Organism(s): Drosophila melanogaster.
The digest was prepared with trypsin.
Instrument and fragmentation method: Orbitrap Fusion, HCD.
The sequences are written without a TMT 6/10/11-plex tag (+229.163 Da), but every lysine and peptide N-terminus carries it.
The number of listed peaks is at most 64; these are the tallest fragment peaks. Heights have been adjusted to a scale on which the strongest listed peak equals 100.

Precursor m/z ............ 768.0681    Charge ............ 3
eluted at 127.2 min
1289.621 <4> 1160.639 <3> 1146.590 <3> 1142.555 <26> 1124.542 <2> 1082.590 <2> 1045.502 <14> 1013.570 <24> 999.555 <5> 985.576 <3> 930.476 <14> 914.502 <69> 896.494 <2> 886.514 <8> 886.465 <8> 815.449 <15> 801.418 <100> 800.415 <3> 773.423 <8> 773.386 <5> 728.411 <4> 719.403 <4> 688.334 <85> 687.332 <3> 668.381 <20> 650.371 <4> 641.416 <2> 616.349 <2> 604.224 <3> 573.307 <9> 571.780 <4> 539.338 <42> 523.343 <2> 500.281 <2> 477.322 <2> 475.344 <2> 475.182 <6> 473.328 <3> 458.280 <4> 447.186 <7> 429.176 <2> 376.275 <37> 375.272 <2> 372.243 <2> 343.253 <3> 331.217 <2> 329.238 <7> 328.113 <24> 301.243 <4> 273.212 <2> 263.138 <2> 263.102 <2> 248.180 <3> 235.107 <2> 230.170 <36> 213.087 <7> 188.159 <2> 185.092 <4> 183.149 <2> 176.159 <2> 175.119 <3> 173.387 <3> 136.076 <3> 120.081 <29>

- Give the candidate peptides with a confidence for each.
  VEDDLIVFPDDFEYK
Assignment confidence: 99%

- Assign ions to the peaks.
  120.08 (Imm-F); 136.08 (Imm-Y); 185.09 (internal PD-CO); 213.09 (internal PD); 230.17 (cleaved tag); 235.11 (internal DF-CO); 263.10 (internal DF); 301.24 (a1); 328.11 (internal PDD); 329.24 (b1); 376.28 (y1); 458.28 (b2); 475.18 (internal FPDD); 539.34 (y2); 571.78 (y7(2+)); 573.31 (b3); 604.22 (internal PDDFE); 650.37 (y3-H2O); 668.38 (y3); 688.33 (b4); 773.42 (a5); 801.42 (b5); 815.45 (y4); 896.49 (b6-H2O); 914.50 (b6); 930.48 (y5); 985.58 (a7); 1013.57 (b7); 1045.50 (y6); 1124.54 (y7-H2O); 1142.56 (y7); 1160.64 (b8); 1289.62 (y8)